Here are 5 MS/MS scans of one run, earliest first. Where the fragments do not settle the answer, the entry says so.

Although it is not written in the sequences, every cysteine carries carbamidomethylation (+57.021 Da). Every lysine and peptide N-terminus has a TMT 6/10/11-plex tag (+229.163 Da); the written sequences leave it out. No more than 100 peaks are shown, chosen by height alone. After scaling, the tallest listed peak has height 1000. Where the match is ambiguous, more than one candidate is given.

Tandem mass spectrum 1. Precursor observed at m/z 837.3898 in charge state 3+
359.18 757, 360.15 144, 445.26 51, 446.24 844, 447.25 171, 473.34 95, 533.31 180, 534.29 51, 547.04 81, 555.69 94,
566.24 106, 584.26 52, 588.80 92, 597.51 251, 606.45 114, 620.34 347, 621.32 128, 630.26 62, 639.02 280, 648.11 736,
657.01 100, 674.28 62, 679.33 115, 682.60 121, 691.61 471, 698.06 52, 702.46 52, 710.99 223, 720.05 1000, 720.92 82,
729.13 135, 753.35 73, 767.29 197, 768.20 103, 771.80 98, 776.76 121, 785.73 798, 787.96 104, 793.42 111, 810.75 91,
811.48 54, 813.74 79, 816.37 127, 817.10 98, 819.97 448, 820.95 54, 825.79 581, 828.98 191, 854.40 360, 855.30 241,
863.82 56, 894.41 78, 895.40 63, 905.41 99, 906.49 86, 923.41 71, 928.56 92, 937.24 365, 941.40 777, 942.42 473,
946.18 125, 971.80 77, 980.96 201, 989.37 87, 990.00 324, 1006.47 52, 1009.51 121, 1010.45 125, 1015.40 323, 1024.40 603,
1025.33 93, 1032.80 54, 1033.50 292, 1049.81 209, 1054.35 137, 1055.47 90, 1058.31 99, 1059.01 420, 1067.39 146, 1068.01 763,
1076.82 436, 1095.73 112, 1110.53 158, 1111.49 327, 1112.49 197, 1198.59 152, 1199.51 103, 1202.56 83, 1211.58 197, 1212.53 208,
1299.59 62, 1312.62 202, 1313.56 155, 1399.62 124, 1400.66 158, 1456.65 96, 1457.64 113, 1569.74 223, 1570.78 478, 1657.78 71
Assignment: SQSFNTDTTTSGISSM(+15.99)SSSPSR
Reliability: 99%
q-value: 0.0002
Species: Homo sapiens
Measured neutral mass: 2509.148 Da
Interpreted peaks: y3 at 359.18, y4 at 446.24, y5 at 533.31, y6 at 620.34, y7 at 767.29, y8 at 854.40, y9 at 941.40, y10 at 1054.35, y11 at 1111.49, y12 at 1198.59, y13 at 1299.59, y14 at 1400.66, y19²⁺ at 990.00, b2 at 445.26, b4 at 679.33, b5 at 793.42, b6 at 894.41, b7 at 1009.51, b8 at 1110.53, b9 at 1211.58, b10 at 1312.62, b11 at 1399.62, b12 at 1456.65, b12²⁺ at 729.13, b13 at 1569.74, b13²⁺ at 785.73, b14²⁺ at 828.98, b16²⁺ at 946.18, b17²⁺ at 989.37, b19²⁺ at 1076.82, y9-H2O at 923.41, b11-H2O²⁺ at 691.61, b12-H2O²⁺ at 720.05, b14-H2O²⁺ at 819.97, y3 iso1 at 360.15, y4 iso1 at 447.25, y5 iso1 at 534.29, y6 iso1 at 621.32, y7 iso1 at 768.20, y8 iso1 at 855.30, y9 iso1 at 942.42, y10 iso1 at 1055.47, y11 iso1 at 1112.49, y12 iso1 at 1199.51, b10 iso1 at 1313.56

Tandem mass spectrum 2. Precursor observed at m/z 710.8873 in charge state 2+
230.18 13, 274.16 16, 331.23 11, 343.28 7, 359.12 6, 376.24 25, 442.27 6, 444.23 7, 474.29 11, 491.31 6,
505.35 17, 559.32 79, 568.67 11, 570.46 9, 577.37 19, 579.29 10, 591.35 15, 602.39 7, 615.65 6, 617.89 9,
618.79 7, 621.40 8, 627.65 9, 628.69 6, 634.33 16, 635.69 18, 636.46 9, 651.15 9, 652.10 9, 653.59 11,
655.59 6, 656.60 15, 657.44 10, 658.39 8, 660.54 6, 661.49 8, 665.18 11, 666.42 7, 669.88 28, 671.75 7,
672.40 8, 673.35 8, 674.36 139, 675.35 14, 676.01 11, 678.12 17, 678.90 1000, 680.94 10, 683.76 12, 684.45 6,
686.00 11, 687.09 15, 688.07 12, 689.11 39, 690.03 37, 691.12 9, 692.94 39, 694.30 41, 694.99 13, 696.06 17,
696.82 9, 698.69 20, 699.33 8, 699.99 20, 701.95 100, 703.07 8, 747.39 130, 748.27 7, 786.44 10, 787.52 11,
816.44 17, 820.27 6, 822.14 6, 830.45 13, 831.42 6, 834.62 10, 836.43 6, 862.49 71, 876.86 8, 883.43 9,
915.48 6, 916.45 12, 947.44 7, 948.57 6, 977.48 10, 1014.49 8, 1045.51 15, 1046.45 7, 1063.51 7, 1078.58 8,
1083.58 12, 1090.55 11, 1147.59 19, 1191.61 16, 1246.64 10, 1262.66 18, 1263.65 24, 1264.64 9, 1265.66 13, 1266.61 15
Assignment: EM(+15.99)ENIIATVR
Reliability: 65%
Measured neutral mass: 1419.760 Da
Interpreted peaks: y5 at 559.32, b5 at 862.49, prec-H2O²⁺ at 701.95

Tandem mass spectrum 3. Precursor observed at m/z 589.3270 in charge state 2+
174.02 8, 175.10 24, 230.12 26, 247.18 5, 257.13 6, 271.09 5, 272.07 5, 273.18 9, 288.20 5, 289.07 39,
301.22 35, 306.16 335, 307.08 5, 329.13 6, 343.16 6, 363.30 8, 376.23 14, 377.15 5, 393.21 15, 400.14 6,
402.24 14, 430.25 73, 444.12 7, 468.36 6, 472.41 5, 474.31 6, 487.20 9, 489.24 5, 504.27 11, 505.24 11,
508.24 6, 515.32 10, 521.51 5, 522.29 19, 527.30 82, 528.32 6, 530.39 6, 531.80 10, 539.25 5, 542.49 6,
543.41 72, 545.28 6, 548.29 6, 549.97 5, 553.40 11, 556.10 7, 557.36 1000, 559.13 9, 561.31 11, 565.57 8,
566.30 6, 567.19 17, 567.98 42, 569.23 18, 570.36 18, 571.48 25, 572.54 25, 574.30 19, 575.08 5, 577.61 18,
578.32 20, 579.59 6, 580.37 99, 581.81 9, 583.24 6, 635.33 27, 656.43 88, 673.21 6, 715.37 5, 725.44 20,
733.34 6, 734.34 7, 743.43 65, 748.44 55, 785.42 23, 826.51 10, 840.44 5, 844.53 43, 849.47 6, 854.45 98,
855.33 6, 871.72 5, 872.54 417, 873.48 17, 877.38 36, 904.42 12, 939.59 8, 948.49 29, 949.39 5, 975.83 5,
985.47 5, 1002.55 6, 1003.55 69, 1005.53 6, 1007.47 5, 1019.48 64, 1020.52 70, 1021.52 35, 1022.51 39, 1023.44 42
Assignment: AEILSEMR
Reliability: 99%
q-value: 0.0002
Species: Homo sapiens
Measured neutral mass: 1176.639 Da
Interpreted peaks: y1 at 175.10, y2 at 306.16, y5 at 635.33, y6 at 748.44, y7 at 877.38, b1 at 301.22, b2 at 430.25, b3 at 543.41, b4 at 656.43, b5 at 743.43, b6 at 872.54, b7 at 1003.55, y2-NH3 at 289.07, b5-H2O at 725.44, b6-H2O at 854.45, a6 at 844.53, prec-H2O²⁺ at 580.37, b6-H2O iso1 at 855.33, b6 iso1 at 873.48

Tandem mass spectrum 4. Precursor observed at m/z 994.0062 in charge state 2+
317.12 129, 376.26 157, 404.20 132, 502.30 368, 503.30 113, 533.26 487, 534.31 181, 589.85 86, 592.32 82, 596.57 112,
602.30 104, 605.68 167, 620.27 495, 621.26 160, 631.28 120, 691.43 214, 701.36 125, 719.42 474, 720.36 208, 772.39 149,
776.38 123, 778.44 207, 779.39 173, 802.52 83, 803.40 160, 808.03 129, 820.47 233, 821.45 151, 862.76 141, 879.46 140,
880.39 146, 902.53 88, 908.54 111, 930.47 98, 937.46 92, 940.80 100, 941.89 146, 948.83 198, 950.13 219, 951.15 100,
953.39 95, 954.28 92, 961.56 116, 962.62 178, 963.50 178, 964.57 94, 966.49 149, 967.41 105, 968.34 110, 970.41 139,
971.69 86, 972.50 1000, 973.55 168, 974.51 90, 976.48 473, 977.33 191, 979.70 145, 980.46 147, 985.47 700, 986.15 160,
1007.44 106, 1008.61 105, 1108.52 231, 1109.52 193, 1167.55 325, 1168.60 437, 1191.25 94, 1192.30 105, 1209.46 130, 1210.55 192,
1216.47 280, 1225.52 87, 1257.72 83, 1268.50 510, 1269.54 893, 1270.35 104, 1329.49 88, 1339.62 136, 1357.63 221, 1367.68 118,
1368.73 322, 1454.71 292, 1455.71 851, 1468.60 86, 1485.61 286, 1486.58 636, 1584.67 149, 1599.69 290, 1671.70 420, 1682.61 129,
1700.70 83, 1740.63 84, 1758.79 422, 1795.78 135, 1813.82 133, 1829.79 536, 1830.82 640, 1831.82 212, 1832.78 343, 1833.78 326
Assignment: SSESVTCQTFELTLR
Reliability: 99%
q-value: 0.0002
Species: Homo sapiens
Measured neutral mass: 1985.998 Da
Interpreted peaks: y4 at 502.30, y5 at 631.28, y6 at 778.44, y7 at 879.46, y8 at 1007.44, y9 at 1167.55, y10 at 1268.50, y11 at 1367.68, y12 at 1454.71, b1 at 317.12, b2 at 404.20, b3 at 533.26, b4 at 620.27, b5 at 719.42, b6 at 820.47, b7 at 980.46, b8 at 1108.52, b9 at 1209.46, b11 at 1485.61, b4-H2O at 602.30, b5-H2O at 701.36, b10-NH3 at 1339.62, b11-NH3 at 1468.60, b14-NH3 at 1795.78, a2 at 376.26, a4 at 592.32, a5 at 691.43, y4 iso1 at 503.30, b3 iso1 at 534.31, b4 iso1 at 621.26, b5 iso1 at 720.36, b6 iso1 at 821.45, b8 iso1 at 1109.52

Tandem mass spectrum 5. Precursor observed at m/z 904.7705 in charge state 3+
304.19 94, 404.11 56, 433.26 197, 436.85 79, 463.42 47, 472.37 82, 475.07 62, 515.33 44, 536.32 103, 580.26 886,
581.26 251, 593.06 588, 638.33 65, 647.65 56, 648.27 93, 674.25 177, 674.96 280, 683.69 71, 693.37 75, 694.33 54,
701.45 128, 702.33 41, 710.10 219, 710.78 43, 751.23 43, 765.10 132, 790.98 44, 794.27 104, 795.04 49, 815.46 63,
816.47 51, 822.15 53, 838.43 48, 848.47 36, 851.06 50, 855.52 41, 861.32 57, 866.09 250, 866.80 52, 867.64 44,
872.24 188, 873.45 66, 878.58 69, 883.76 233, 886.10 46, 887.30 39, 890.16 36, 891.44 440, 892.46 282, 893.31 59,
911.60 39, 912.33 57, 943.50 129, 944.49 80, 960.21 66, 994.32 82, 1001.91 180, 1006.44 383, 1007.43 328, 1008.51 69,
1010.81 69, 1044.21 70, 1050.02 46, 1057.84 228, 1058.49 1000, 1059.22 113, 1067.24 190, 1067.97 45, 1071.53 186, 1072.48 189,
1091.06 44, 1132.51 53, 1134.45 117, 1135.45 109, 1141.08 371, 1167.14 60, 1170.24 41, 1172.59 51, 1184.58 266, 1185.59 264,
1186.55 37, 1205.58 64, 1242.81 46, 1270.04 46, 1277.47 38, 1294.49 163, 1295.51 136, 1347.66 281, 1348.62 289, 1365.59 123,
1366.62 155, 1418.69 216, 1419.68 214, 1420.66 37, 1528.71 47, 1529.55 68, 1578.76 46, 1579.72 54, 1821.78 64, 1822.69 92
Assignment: DGLWNGAQLYACQDPTIFEER
Reliability: 99%
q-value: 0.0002
Species: Homo sapiens
Measured neutral mass: 2711.290 Da
Interpreted peaks: y2 at 304.19, y3 at 433.26, y4 at 580.26, y5 at 693.37, y6 at 794.27, y7 at 891.44, y8 at 1006.44, y9 at 1134.45, y10 at 1294.49, y10²⁺ at 648.27, y11 at 1365.59, y12 at 1528.71, y12²⁺ at 765.10, b3 at 515.33, b4 at 701.45, b5 at 815.46, b7 at 943.50, b7²⁺ at 472.37, b8 at 1071.53, b8²⁺ at 536.32, b9²⁺ at 593.06, b10 at 1347.66, b11 at 1418.69, b11²⁺ at 710.10, b12 at 1578.76, b14 at 1821.78, b14²⁺ at 911.60, b17²⁺ at 1067.24, y10-NH3 at 1277.47, b17-H2O²⁺ at 1058.49, b10²⁺ or y11-H2O²⁺ at 674.25, b16-H2O²⁺ or b16-NH3²⁺ at 1001.91, b9 or y20²⁺ at 1184.58, y4 iso1 at 581.26, b4 iso1 at 702.33, y7 iso1 at 892.46, b7 iso1 at 944.49, y10 iso1 at 1295.51, b11 iso1 at 1419.68, b12 iso1 at 1579.72

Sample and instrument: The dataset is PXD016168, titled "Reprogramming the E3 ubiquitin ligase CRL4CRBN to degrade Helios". The biological material was derived from Homo sapiens. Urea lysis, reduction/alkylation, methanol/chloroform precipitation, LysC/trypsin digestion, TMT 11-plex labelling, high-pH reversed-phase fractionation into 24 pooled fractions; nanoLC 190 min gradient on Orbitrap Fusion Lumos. Sample details: run type: fraction series; strain: Jurkat; material: cells; health: T-cell acute lymphoblastic leukemia cell line; time: 4 hours; tmt channels: vehicle (DMSO) x3, ALV1 1 µM, ALV2 1 µM; fraction: 4. The digestion used trypsin. Run on Orbitrap Fusion Lumos, fragmented with CID. The fragment scans are low resolution (about ±0.5 m/z).